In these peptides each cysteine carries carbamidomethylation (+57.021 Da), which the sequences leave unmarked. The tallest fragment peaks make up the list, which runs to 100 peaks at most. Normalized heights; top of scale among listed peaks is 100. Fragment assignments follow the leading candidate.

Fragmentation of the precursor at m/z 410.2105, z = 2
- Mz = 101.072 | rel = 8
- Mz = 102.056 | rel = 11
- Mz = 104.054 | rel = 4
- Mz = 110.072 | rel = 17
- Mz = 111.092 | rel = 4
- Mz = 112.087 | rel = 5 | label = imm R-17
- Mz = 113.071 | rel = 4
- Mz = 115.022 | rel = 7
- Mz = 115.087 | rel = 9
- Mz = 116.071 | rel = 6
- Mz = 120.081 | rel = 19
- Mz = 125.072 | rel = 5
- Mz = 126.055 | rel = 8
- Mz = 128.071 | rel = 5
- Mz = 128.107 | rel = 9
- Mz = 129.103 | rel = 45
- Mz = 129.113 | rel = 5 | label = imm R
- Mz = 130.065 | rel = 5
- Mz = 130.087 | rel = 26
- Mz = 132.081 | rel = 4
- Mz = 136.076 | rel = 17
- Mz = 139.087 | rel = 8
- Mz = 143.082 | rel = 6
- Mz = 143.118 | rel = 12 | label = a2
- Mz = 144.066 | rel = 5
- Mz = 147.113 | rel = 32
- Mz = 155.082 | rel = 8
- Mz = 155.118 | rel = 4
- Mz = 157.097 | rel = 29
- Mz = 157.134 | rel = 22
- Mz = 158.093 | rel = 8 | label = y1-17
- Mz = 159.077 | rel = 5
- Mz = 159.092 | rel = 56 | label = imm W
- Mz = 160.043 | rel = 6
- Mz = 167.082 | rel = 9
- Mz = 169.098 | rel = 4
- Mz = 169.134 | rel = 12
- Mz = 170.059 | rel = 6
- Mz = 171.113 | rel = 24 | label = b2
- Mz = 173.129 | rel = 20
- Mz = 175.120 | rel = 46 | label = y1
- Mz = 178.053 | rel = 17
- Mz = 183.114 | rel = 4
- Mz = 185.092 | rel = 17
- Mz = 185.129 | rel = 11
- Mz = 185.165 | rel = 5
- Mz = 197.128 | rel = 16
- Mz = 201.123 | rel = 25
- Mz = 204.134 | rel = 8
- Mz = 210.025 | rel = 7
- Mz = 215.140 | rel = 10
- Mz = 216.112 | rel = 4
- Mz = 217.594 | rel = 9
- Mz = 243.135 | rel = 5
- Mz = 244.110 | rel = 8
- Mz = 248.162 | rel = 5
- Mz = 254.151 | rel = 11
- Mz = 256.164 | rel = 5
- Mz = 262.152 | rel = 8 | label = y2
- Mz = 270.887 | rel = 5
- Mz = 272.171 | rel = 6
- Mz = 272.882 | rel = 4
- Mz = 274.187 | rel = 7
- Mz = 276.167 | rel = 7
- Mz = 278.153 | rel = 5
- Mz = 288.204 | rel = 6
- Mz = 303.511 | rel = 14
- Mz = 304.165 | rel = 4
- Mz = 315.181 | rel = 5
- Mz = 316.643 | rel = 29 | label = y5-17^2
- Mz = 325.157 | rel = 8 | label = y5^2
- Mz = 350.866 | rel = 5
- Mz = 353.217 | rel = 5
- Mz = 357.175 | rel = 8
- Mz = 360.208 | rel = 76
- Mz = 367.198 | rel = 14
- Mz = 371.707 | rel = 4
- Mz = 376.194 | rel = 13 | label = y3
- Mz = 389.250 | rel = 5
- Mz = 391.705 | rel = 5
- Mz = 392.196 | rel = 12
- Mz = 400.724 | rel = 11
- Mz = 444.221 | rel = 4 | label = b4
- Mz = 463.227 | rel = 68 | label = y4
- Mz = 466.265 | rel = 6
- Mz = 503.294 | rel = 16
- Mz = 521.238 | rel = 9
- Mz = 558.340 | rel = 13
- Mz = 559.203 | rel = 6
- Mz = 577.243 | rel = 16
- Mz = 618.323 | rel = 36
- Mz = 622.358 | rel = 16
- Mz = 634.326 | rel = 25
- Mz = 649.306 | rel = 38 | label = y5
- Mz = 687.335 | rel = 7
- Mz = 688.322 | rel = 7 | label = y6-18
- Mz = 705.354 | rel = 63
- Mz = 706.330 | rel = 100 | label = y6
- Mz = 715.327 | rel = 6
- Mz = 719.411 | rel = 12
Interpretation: LGWSNSR
Probability correct: 0.99
Elemental formula: C35H54N12O11; Monoisotopic mass: 818.4035 Da; Error: +3.6 ppm; Bonds covered: 6 of 6; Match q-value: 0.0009; Source protein: Small ribosomal subunit protein uS4 (rpsD, A0ABT6TJJ8); Location: 100-106; Order taken from the database: none

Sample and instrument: Sample source (organism): Cohnella sp. Sample conditions: strain: 56 VKM B-36720; genome: JAZDQE000000000; material: culture supernatant (secretome); extract: in-gel tryptic digest. Peptides were generated by digestion with trypsin. Instrument = Q Exactive HF; fragmentation = HCD.